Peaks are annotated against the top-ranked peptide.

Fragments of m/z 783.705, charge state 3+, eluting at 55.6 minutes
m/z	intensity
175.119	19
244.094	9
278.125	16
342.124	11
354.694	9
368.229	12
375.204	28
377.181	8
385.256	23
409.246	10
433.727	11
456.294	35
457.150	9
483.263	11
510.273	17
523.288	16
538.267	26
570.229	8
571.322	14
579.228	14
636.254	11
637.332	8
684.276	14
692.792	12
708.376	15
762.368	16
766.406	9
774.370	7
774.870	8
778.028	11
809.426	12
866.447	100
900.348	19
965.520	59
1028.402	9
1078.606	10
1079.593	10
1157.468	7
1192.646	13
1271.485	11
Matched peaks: 866.447 [y8] | 965.520 [y9] | 456.294 [y4] | 385.256 [y3] | 175.119 [y1] | 900.348 [b7] | 762.368 [parent-CH4SO^3] | 278.125 [b2-CH4SO] | 708.376 [y6] | 571.322 [y5] | 579.228 [b9^2] | 684.276 [b5] | 1192.646 [y11] | 692.792 [b11^2] | 809.426 [y7] | 368.229 [y3-NH3] | 342.124 [b2] | 1271.485 [b10] | 778.028 [parent-NH3^3] | 483.263 [y9^2] | 433.727 [y8^2] | 636.254 [b10^2] | 1078.606 [y10] | 1028.402 [b8] | 354.694 [y6^2] | 457.150 [b3] | 244.094 [DQ internal] | 570.229 [b4] | 774.870 [y14-NH3^2 13C] | 1157.468 [b9] | 774.370 [y14-NH3^2]
Assignment: [Carbamidomethyl]-M[Oxidation]HDLNTDQENLVGTHDAPIR - likely
Precursor neutral mass: 2348.093 Da

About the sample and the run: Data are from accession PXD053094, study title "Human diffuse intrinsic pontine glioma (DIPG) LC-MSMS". Species sampled: Homo sapiens. The study examines how H3.3K27M oncohistones drive CREB5/ID1 expression to sustain stem-like states in diffuse intrinsic pontine glioma cells, and how CREB5 cooperates with BRG1. Flag-tag immunoprecipitation coupled with mass spectrometry was used to identify interaction partners of a Flag-tagged bait, compared with an empty-vector control. Sample details: material: anti-Flag immunoprecipitate from whole-cell lysate; extract: Flag affinity pull-down, SDS-PAGE gel bands. Proteins were subjected to digestion with trypsin. Data were collected with HCD fragmentation on Q Exactive HF.